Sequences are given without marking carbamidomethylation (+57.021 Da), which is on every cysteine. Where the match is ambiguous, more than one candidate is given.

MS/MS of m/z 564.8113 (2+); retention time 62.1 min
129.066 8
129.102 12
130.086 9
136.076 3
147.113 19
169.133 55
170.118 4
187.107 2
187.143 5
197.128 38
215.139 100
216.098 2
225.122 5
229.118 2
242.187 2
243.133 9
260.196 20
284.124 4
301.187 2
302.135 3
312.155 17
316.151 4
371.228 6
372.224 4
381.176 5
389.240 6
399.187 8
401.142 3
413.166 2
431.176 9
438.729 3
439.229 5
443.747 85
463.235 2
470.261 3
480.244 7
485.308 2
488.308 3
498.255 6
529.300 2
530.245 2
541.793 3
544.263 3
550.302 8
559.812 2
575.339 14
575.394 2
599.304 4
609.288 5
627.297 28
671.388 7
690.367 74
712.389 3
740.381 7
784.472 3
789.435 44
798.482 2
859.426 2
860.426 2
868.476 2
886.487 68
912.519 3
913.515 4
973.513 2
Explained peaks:
147.113 → y1 +K
260.196 → y2 +I
389.240 → y3 +E
488.308 → y4 +V
575.339 → y5 +S
690.367 → y6 +D
789.435 → y7 +V
886.487 → y8 +P
443.747 → y8^2
243.133 → b2 +EI
740.381 → b7
129.102 → y1-H2O
130.086 → y1-NH3
242.187 → y2-H2O
371.228 → y3-H2O
868.476 → y8-H2O
225.122 → b2-H2O
215.139 → a2
712.389 → a7
169.133 → PV-CO internal
187.107 → SV internal
197.128 → PV internal
229.118 → VE internal
284.124 → VDS-H2O internal
302.135 → VDS internal
312.155 → PVD internal
316.151 → SVE internal
399.187 → PVDS internal
431.176 → DSVE internal
498.255 → PVDSV internal
627.297 → PVDSVE internal
Best hit: EIPVDSVEIK [99%]
Monoisotopic mass: 1127.6074 Da
Precursor mass error: +0.6 ppm
Matched intensity: 85%
Cleavages seen: 8 of 9
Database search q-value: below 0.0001
Measured neutral mass: 1127.608 Da

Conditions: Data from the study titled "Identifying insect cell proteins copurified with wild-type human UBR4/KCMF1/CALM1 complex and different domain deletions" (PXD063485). Material from Trichoplusia ni was analysed. Experimental condition: strain: High Five cells; material: purified recombinant human UBR4/KCMF1/CALM1 complex with copurified insect proteins; extract: HisTrap affinity and size-exclusion purification. The proteins underwent trypsin digestion. Fragmentation was carried out by HCD, with Orbitrap Exploris 480 as the instrument.